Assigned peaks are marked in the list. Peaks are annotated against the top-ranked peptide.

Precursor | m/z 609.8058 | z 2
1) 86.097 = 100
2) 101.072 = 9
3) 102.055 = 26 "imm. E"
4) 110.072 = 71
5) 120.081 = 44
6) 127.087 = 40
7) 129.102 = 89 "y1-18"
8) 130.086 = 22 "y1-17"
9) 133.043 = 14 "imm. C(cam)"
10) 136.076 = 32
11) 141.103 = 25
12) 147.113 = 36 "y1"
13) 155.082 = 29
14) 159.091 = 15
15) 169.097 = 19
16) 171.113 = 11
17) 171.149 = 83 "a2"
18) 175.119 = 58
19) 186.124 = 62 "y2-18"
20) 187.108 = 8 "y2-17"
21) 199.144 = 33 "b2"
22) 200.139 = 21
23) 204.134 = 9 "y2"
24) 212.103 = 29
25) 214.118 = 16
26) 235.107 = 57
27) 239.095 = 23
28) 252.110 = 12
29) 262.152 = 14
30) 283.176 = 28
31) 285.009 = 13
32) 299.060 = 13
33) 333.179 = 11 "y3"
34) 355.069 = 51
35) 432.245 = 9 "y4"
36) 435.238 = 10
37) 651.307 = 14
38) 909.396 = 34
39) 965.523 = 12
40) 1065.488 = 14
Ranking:
1. VVAEC(+57.02)EVVEGK (0.99)
Modifications: carbamidomethylation on C5
Formula: C51H87N13O19S
Calculated monoisotopic mass: 1217.5962 Da
Precursor error: +0.7 ppm
Precursor neutral mass: 1217.597 Da
Residues whose order the peaks leave open: A3-V7

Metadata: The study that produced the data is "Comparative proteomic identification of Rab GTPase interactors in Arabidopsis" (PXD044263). Taxon: Arabidopsis thaliana. Recorded for this sample: strain: Col-0; material: roots; treatment: naphthyl acetic acid; dose: 5 µM; time: 3 days after treatment (17 days growth); medium: 0.3x Murashige and Skoog, 1% sucrose, liquid; extract: anti-GFP co-immunoprecipitation of crosslinked microsomes. Peptides were generated by digestion with trypsin. For these measurements the instrument was Q Exactive.